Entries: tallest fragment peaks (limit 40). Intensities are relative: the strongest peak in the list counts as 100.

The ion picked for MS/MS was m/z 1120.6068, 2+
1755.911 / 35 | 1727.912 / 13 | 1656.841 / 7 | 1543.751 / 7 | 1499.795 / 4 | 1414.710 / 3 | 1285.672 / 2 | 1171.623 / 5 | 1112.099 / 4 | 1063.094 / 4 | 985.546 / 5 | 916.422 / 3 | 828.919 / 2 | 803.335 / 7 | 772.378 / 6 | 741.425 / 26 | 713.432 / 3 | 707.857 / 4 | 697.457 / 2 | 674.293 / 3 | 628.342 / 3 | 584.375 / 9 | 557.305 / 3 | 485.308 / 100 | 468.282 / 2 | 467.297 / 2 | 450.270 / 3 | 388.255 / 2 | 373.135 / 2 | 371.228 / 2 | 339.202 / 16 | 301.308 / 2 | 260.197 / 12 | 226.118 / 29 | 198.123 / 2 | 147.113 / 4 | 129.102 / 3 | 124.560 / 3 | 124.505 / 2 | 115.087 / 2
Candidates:
1) DTIARALPFWNEEIVPQIK (99%)
Chemical formula: C104H162N26O29
Theoretical neutral mass: 2239.2001 Da
Mass error: -0.5 ppm
Matched intensity: 95%
From protein: Phosphoglycerate mutase 1 (Pgam1, Q9DBJ1)
Location: 158-176
Observed mass: 2239.199 Da
Residues the ladder does not order: T2-R5, P8-F9
Fragment assignments:
147.113 y1 +K
260.197 y2 +I
388.255 y3 +Q
485.308 y4 +P
584.375 y5 +V
697.457 y6 +I
1499.795 y12
1063.094 y18++
557.305 b5
628.342 b6 +A
741.425 b7 +L
985.546 b9 +PF
1171.623 b10 +W
1285.672 b11 +N
1414.710 b12 +E
707.857 b12++
1543.751 b13 +E
772.378 b13++
1656.841 b14 +I
828.919 b14++
1755.911 b15 +V
129.102 y1-H2O
371.228 y3-NH3
467.297 y4-H2O
468.282 y4-NH3
713.432 a7
1727.912 a15
1112.099 prec-NH3++
198.123 int. PQ-CO
226.118 int. PQ
339.202 int. PQI
373.135 int. NEE
674.293 int. PFWNE
803.335 int. PFWNEE

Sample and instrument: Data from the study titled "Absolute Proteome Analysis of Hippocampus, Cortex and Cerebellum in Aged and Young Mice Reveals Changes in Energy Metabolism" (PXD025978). The sample originates from Mus musculus. Conditions of this sample: strain: C57BL/10J; extract: SDS lysate, MED FASP LysC and trypsin digest. Protein digestion was performed with trypsin. Recorded with HCD fragmentation (instrument: Q Exactive HF).